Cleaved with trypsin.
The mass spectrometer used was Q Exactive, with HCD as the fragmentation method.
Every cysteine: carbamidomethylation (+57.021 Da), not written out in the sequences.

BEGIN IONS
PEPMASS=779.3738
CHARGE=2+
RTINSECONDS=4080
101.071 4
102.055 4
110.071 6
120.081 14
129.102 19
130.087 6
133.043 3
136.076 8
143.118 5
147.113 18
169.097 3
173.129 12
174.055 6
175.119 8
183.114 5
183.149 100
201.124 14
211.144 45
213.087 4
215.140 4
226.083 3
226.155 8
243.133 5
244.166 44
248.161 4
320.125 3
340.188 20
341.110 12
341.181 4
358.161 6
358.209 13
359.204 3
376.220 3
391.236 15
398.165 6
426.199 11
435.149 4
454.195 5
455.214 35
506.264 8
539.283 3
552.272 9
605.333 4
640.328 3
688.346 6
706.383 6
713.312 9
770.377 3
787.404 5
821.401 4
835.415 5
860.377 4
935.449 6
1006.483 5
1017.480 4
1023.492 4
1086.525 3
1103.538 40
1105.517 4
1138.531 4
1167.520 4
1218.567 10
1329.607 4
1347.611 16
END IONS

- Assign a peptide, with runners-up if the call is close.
  PIEDPANDTVDFPK, probability 0.99

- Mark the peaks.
  183.15  a2
211.14  b2
244.17  y2
1103.54  y10
455.21  b4
340.19  b3
129.10  y1-H2O
147.11  y1
1347.61  y12
391.24  y3
120.08  immonium F
201.12  TV internal
173.13  TV-CO internal
1218.57  y11
552.27  b5
506.26  y4
226.16  y2-H2O
130.09  y1-NH3
706.38  y6
398.17  DPAN internal
358.16  IED internal
935.45  y8
1006.48  y9
243.13  IE internal
183.11  TV-H2O internal
215.14  IE-CO internal
605.33  y5
821.40  y7
102.06  immonium E
213.09  DP internal
1167.52  b11
1329.61  y12-H2O
169.10  PA internal
770.38  precursor-H2O²⁺

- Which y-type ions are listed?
  y1, y2, y3, y4, y5, y6, y7, y8, y9, y10, y11 and y12.

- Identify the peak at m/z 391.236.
  At m/z 391.236 the ion is y3, which denotes the last 3 residues (FPK), charge 1+.

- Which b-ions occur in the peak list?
  b2, b3, b4, b5 and b11.

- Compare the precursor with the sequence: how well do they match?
  Expected m/z 779.3752; deviation -1.8 ppm.